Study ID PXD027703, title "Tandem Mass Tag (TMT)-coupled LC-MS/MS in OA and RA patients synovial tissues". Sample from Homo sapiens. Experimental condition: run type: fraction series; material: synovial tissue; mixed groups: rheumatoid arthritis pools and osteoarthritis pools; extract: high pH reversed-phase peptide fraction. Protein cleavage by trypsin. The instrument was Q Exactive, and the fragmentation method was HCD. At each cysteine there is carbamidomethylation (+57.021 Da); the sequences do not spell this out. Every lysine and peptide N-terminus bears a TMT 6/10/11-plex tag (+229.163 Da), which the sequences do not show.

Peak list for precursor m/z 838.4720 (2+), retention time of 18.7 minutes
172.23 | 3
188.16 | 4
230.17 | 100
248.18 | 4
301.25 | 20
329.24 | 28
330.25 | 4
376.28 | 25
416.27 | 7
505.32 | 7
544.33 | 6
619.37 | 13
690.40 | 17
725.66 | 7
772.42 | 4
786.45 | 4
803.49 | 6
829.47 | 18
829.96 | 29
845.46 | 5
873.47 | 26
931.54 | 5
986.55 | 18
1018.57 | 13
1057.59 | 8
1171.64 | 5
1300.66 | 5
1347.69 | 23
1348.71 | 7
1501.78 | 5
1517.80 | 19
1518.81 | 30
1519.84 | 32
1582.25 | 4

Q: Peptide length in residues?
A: The peptide is 11 residues long.

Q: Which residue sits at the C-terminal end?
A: It is lysine (K).

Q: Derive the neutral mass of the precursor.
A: From (m/z − 1.00728) × 2 we get 1674.929 Da.

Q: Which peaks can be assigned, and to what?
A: 376.28 [y1+]; 505.32 [y2+]; 619.37 [y3+]; 690.40 [y4+]; 803.49 [y5+]; 931.54 [y6+]; 1018.57 [y7+]; 1347.69 [y10+]; 329.24 [b1+]; 416.27 [b2+]; 544.33 [b3+]; 873.47 [b6+]; 986.55 [b7+]; 1057.59 [b8+]; 1171.64 [b9+]; 1300.66 [b10+]; 786.45 [y5-NH3+]; 301.25 [a1+]; 829.47 [prec-H2O++]; 829.96 [prec-NH3++]; 230.17 [tag ion]

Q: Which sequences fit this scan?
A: VSQNSQLANEK 99%